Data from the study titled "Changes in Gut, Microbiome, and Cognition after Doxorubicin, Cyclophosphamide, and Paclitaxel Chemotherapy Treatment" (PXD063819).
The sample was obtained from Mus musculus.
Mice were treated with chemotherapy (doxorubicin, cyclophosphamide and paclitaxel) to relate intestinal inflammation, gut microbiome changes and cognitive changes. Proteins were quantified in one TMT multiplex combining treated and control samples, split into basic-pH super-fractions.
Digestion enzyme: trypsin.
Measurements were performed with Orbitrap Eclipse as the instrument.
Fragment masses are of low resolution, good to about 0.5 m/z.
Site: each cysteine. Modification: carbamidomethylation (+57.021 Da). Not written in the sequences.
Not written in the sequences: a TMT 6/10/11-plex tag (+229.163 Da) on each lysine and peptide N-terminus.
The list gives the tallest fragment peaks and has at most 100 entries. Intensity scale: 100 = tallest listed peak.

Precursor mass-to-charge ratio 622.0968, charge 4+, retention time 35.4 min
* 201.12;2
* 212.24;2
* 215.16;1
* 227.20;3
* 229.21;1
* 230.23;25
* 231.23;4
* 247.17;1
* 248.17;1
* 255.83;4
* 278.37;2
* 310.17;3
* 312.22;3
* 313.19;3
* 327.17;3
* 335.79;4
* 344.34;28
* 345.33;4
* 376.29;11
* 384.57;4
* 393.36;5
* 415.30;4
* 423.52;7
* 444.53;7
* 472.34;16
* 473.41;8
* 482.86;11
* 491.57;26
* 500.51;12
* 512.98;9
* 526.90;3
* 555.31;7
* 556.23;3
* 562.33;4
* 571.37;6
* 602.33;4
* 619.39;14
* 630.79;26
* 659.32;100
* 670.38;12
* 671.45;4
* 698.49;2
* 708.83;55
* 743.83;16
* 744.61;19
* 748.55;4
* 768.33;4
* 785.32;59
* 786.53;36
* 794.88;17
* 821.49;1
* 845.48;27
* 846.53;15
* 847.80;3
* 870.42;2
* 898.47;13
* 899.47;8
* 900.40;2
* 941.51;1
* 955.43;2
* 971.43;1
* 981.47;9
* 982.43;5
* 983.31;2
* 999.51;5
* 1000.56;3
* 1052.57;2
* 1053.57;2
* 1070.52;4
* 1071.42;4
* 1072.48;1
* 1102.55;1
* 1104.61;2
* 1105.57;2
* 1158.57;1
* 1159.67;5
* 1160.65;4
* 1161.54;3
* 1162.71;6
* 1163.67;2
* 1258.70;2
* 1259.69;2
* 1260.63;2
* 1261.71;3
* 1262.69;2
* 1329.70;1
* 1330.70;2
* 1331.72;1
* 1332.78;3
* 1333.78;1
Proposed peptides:
* NPNDDLTAVGGKPEGWK: 0.99
Formula: C102[13C]12H180N25[15N]3O33; Calculated monoisotopic mass: 2484.3581 Da; Mass error: -0.0 ppm; Matched intensity: 61%; Backbone bonds with an ion: 14 of 16; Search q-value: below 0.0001; Measured neutral mass: 2484.358 Da
Interpreted peaks: y1 +K at 376.29; y2 +W at 562.33; y3 +G at 619.39; y3^2+ at 310.17; y4 +E at 748.55; y5 +P at 845.48; y7^2+ +GK at 630.79; y8^2+ +G at 659.32; y9^2+ +V at 708.83; y10^2+ +A at 743.83; y11^2+ +T at 794.88; b1 +N at 344.34; b3 +PN at 555.31; b4 +D at 670.38; b5 +D at 785.32; b6 +L at 898.47; b7 +T at 999.51; b7^2+ at 500.51; b8 +A at 1070.52; b5-NH3 at 768.33; b7-H2O at 981.47; b8-H2O^2+ at 526.90; b3 isotope at 556.23; b4 isotope at 671.45; y5 isotope at 846.53; b6 isotope at 899.47; b7 isotope at 1000.56